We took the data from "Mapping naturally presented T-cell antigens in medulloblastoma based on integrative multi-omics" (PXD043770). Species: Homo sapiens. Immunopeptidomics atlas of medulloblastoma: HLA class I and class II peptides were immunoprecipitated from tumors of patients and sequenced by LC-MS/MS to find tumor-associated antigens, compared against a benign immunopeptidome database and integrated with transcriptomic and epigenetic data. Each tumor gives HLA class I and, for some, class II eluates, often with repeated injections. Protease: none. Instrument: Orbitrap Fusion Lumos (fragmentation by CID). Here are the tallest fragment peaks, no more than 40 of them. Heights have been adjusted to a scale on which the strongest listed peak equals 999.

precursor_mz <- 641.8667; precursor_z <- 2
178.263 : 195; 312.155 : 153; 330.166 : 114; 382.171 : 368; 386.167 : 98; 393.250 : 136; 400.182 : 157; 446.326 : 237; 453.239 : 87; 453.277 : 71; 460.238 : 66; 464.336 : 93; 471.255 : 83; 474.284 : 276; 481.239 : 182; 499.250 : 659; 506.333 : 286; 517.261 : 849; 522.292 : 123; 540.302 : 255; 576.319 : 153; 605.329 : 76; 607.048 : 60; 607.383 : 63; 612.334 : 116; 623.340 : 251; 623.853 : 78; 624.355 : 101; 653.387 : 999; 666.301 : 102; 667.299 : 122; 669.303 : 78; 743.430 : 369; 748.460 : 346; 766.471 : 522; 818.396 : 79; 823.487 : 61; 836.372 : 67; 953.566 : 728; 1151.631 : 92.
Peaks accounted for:
312.155 → b3-H2O
330.166 → b3
460.238 → y5
499.250 → y6-H2O
517.261 → y6
522.292 → b5-H2O
540.302 → b5
612.334 → y7-H2O
653.387 → b6
743.430 → y8
748.460 → b7-H2O
766.471 → b7
823.487 → b8
953.566 → y10
1151.631 → b12
Match: ESIPLILGGGDVL
Match confidence: firm
Modified residues: none; Formula: C58H99N13O19; Mass error: +0.6 ppm; Matched intensity: 61%; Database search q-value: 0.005; From protein: ATP-dependent RNA helicase DDX1 (DDX1, Q92499); Species: Homo sapiens; Stretches of unproven order: E1-I3, P4-L5, G9-V12